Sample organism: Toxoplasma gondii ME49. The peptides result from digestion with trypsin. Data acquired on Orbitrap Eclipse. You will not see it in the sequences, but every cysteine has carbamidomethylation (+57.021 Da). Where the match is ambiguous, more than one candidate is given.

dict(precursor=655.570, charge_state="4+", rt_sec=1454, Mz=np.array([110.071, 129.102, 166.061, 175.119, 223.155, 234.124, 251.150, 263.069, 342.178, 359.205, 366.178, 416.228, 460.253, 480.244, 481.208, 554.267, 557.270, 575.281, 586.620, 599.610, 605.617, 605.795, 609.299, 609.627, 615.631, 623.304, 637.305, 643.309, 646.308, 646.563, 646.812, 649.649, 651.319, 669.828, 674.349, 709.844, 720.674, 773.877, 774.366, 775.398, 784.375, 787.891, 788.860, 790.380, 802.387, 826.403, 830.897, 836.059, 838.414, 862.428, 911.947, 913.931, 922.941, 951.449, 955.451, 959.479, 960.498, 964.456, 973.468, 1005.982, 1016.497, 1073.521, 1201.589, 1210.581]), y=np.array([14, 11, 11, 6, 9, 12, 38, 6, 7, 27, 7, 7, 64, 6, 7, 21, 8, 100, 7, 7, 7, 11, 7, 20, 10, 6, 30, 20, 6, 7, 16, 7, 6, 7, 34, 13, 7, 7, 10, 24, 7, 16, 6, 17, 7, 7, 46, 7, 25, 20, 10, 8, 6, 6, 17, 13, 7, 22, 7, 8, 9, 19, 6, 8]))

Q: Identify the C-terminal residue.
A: Arginine, i.e. R.

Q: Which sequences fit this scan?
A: LHDDKSTFTGVHAHGGPSTVDTPSR
Confidence: 99%
Alternatives: none

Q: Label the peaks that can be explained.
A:
| m/z | ion |
|---|---|
| 110.071 | imm. H |
| 175.119 | y1+ |
| 223.155 | a2+ |
| 251.150 | b2+ |
| 342.178 | y3-NH3+ |
| 359.205 | y3+ |
| 366.178 | b3+ |
| 460.253 | y4+ |
| 480.244 | y9++ |
| 481.208 | b4+ |
| 554.267 | b16+++ |
| 557.270 | y5-H2O+ |
| 575.281 | y5+ |
| 586.620 | b17+++ |
| 605.795 | y12++ |
| 609.299 | b5+ |
| 615.631 | b18+++ |
| 651.319 | p-NH3++++ |
| 669.828 | b12++ |
| 674.349 | y6+ |
| 709.844 | y14++ |
| 720.674 | b21+++ |
| 773.877 | b14++ |
| 775.398 | y7+ |
| 787.891 | y16++ |
| 790.380 | y23+++ |
| 802.387 | b15++ |
| 830.897 | b16++ |
| 836.059 | y24+++ |
| 838.414 | y17++ |
| 862.428 | y8+ |
| 911.947 | y18++ |
| 913.931 | b18-H2O++ |
| 922.941 | b18++ |
| 959.479 | y9+ |
| 964.456 | b19-H2O++ |
| 973.468 | b19++ |
| 1005.982 | y20++ |
| 1016.497 | y10+ |
| 1073.521 | y11+ |
| 1201.589 | b11+ |
| 1210.581 | y12+ |

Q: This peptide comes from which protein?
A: P25-alpha family protein (TGME49_229930, A0A125YYS6), residues 101 to 125.